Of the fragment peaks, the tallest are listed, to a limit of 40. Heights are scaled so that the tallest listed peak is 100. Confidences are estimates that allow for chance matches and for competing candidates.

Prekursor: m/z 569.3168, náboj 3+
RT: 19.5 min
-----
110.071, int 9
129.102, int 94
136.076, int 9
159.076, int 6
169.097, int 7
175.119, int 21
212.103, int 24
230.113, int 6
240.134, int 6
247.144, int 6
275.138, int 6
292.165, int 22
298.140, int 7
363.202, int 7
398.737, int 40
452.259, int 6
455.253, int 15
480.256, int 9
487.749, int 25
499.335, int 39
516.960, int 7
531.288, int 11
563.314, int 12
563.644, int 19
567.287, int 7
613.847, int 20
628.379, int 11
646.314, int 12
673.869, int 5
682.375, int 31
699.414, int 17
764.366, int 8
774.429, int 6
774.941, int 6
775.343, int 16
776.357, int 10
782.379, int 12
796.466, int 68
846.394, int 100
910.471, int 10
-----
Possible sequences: {"GTALHSSQKPAEPVKR": 0.99}
Mods: none; Formula: C73H124N24O23; Precursor error: +0.9 ppm; Bonds covered: 11 of 15; Species: Homo sapiens; Neutral mass: 1704.929 Da; Stretches of unproven order: G1-T2, S7-Q8, P13-K15
Marked peaks:
| m/z | ion |
|---|---|
| 110.071 | Imm-H |
| 159.076 | b(2) |
| 169.097 | int PA |
| 175.119 | y(1) |
| 212.103 | b(3)-H2O |
| 230.113 | b(3) |
| 298.140 | int PAE |
| 398.737 | y(7)++ |
| 452.259 | a(5) |
| 480.256 | b(5) |
| 499.335 | y(4) |
| 563.314 | prec-H2O+++ |
| 563.644 | prec-NH3+++ |
| 567.287 | b(6) |
| 613.847 | y(11)++ |
| 628.379 | y(5) |
| 682.375 | y(12)++ |
| 699.414 | y(6) |
| 764.366 | b(8)-H2O |
| 774.429 | y(14)++ |
| 782.379 | b(8) |
| 796.466 | y(7) |
| 910.471 | b(9) |

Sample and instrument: The biological material was derived from Homo sapiens. The peptides come from proteins digested with trypsin. Fragmentation method: HCD.